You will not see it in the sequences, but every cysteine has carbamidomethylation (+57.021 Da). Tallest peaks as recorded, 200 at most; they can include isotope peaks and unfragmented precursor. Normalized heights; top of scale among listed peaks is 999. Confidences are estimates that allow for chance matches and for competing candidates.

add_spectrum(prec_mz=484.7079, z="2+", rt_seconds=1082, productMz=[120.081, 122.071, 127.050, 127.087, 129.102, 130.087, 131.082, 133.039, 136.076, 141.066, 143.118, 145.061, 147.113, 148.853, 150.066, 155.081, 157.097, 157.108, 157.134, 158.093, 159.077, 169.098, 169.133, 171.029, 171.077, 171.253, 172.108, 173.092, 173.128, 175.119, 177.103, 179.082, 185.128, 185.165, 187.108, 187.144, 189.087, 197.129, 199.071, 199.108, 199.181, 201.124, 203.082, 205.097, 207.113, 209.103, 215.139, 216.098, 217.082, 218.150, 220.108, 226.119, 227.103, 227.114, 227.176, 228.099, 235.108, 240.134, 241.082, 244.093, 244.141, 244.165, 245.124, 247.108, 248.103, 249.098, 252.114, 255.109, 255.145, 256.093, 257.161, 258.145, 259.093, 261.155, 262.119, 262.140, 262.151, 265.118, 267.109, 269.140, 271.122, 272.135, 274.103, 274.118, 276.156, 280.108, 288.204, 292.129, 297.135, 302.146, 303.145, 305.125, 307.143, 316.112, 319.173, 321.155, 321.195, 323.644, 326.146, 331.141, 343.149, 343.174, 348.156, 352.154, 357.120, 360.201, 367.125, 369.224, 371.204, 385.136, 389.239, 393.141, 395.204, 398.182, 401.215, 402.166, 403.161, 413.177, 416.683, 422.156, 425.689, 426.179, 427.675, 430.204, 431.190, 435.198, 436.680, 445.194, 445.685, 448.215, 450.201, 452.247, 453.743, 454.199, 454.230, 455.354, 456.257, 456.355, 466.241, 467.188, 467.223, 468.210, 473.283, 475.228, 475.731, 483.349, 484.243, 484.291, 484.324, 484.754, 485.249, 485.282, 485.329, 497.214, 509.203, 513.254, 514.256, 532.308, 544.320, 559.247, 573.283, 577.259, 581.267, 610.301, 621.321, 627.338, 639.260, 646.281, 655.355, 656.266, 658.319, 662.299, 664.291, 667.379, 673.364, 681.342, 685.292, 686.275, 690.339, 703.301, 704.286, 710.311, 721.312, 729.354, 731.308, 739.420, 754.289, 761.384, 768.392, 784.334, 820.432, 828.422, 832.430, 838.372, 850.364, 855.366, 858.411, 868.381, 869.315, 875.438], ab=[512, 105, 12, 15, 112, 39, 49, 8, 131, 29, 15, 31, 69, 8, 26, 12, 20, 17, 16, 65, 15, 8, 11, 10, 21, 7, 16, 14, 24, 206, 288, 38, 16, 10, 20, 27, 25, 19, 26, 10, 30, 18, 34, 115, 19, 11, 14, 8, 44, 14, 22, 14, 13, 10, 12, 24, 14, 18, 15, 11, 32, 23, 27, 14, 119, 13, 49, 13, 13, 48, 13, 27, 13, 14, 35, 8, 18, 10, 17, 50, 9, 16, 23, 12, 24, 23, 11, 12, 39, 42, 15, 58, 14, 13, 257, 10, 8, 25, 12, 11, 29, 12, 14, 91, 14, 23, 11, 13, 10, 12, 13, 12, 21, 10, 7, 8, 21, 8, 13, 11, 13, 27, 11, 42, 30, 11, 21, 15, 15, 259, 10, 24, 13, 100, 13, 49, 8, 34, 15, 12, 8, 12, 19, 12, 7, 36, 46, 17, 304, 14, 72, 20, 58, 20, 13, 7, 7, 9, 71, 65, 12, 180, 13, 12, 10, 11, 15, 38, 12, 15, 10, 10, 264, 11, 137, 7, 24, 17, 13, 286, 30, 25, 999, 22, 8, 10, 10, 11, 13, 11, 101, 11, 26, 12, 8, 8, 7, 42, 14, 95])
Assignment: [Carbamyl]-GFGSEEGSR
Certainty: secure
Next best: none in contention
Chemical formula: C38H57N13O17; Calculated monoisotopic mass: 967.3995 Da; Mass error: +1.8 ppm; Cleavages seen: 8 of 8; Protein: RNA-binding protein 8A (RBM8A, Q9Y5S9); Species: Homo sapiens; Residues the ladder does not order: none
Assigned peaks:
175.119,y(1) +R
262.151,y(2) +S
319.173,y(3) +G
448.215,y(4) +E
577.259,y(5) +E
664.291,y(6) +S
721.312,y(7) +G
868.381,y(8) +F
248.103,b(2) +[Carbamyl]-GF
305.125,b(3) +G
157.108,y(1)-H2O
158.093,y(1)-NH3
244.141,y(2)-H2O
245.124,y(2)-NH3
302.146,y(3)-NH3
430.204,y(4)-H2O
431.190,y(4)-NH3
216.098,y(4)-NH3 2+
559.247,y(5)-H2O
646.281,y(6)-H2O
323.644,y(6)-H2O 2+
703.301,y(7)-H2O
704.286,y(7)-NH3
352.154,y(7)-H2O 2+
850.364,y(8)-H2O
425.689,y(8)-H2O 2+
426.179,y(8)-NH3 2+
220.108,a(2)
127.050,int GS-H2O
145.061,int GS
177.103,int FG-CO
189.087,int SE-CO
199.071,int SE-H2O
205.097,int FG
217.082,int SE
241.082,int EE-H2O
256.093,int GSE-H2O
259.093,int EE
274.103,int GSE
274.118,int FGS-H2O
292.129,int FGS
316.112,int EEG
120.081,immonium F

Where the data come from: The biological material was derived from Homo sapiens. Conditions of this sample: clinical group: histologically normal; time: adult; material: monocytes; extract: basic reversed-phase peptide fractionation; method: basic reversed-phase fractionation, LTQ Orbitrap Elite; fraction: 05. Enzymatic digestion was performed using trypsin. The experiment used HCD for fragmentation.